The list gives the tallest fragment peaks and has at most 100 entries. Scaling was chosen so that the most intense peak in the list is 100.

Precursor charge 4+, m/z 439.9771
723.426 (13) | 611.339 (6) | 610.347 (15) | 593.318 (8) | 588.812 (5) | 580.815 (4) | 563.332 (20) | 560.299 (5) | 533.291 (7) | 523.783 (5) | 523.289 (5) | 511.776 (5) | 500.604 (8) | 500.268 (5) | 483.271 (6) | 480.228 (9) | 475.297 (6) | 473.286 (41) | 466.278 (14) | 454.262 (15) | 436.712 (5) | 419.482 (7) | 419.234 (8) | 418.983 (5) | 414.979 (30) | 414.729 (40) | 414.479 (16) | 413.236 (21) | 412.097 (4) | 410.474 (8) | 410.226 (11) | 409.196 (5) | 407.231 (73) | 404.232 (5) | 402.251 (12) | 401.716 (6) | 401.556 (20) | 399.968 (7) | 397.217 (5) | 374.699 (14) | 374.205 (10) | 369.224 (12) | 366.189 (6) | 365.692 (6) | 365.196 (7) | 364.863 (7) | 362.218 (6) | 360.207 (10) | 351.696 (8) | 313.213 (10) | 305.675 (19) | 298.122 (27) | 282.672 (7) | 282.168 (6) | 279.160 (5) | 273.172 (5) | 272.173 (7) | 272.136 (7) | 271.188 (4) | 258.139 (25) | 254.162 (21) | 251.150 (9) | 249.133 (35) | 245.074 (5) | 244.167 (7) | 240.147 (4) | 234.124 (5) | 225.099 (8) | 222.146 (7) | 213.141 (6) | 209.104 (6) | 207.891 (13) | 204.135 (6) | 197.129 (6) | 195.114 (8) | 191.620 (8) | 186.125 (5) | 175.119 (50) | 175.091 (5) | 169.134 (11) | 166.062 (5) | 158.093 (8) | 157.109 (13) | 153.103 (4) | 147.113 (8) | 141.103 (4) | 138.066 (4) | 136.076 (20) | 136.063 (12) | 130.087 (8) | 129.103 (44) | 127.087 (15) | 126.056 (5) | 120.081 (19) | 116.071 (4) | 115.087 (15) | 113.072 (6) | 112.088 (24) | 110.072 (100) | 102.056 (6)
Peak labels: {"y1 +K": 147.11, "y2 +G": 204.14, "y5 +DLT": 533.29, "y8 2+ +HSD": 436.71, "y9 2+ +S": 480.23, "b4": 404.23, "b10 2+": 511.78, "y1-H2O": 129.10, "y1-NH3": 130.09, "y2-H2O": 186.13, "b3-H2O 2+": 120.08, "b5-H2O": 483.27, "immonium H": 110.07}
Match: AGKFPTPVSHSDDLTGK (0.90)
Modifications: none
Chemical formula: C77H121N21O26
Calculated mass: 1755.8792 Da
Mass error: +0.1 ppm
Explained intensity: 18%
Order not fixed by the main ion series: A1-F4, P5-V8, S11-D12, D13-T15

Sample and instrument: Species: Neurospora crassa. Recorded for this sample: strain: FGSC 2489; genotype: wild type; medium: Vogel's salts, pre-grown on 2% sucrose; treatment: D-xylose; dose: 2 mM; time: 2 minute; extract: IMAC phosphopeptide enrichment. Proteins were proteolysed with trypsin. Recorded on Q Exactive.